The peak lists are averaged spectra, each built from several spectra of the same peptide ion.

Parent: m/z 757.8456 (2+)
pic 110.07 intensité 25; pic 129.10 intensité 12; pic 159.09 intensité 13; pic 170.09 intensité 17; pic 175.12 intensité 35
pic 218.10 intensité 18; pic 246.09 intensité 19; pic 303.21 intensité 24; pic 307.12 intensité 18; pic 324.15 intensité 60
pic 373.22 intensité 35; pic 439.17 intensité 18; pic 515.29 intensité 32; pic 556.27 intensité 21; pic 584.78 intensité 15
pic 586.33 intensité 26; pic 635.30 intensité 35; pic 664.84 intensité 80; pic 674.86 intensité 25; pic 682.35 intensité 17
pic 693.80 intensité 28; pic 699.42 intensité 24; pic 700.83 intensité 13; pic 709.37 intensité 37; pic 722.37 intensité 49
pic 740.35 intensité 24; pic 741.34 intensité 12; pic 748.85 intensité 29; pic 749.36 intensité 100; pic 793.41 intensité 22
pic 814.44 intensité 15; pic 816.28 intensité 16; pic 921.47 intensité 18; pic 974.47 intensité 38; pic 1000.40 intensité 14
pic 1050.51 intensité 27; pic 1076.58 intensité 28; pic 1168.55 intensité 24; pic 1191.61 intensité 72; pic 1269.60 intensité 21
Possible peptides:
- NMTGHC(cam)DIAPDRK 99%
Modified residues: carbamidomethylation on C6; Bonds covered: 10 of 12; Order taken from the database: P10-D11, R12-K13
Peak labels: [(974.47, "y_8"), (635.30, "y_11++"), (515.29, "y_4"), (586.33, "y_5"), (110.07, "immonium H"), (699.42, "y_6"), (1168.55, "y_10"), (303.21, "y_2"), (556.27, "y_9++"), (1269.60, "y_11"), (246.09, "b_2"), (218.10, "a_2"), (816.28, "b_7"), (584.78, "y_10++"), (814.44, "y_7"), (1000.40, "b_9"), (700.83, "y_12++"), (129.10, "y_1-H2O")]

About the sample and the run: This sample is of Escherichia coli origin. Peptides were fragmented with HCD.